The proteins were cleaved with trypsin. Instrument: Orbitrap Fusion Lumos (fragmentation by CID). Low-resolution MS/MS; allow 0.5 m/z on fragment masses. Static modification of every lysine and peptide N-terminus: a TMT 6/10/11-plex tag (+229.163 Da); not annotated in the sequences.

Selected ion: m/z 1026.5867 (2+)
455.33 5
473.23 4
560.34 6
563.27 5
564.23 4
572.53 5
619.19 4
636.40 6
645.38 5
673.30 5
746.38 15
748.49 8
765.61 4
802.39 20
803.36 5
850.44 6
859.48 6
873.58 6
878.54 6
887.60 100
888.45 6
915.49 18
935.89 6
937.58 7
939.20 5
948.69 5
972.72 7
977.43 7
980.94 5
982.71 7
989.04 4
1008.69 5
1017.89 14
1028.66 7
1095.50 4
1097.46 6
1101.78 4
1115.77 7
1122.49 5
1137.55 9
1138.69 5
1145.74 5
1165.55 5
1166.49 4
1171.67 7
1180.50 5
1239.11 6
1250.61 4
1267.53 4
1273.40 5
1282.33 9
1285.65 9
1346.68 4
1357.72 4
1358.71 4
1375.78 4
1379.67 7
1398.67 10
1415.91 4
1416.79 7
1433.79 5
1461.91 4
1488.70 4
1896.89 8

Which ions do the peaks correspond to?
455.33 [b2-H2O], 473.23 [b2], 560.34 [b3], 636.40 [y3], 645.38 [a4], 673.30 [b4], 802.39 [b5], 803.36 [b5 iso1], 850.44 [y5], 887.60 [b12²⁺ or a6], 915.49 [b6], 937.58 [y6], 1017.89 [parent-H2O²⁺], 1028.66 [b7], 1115.77 [b8], 1137.55 [y8], 1138.69 [y8 iso1], 1285.65 [b10-H2O], 1398.67 [b11-H2O], 1416.79 [b11]

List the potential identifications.
ENSIEILSSTIKPY
Assignment confidence: 99%
Next best: none close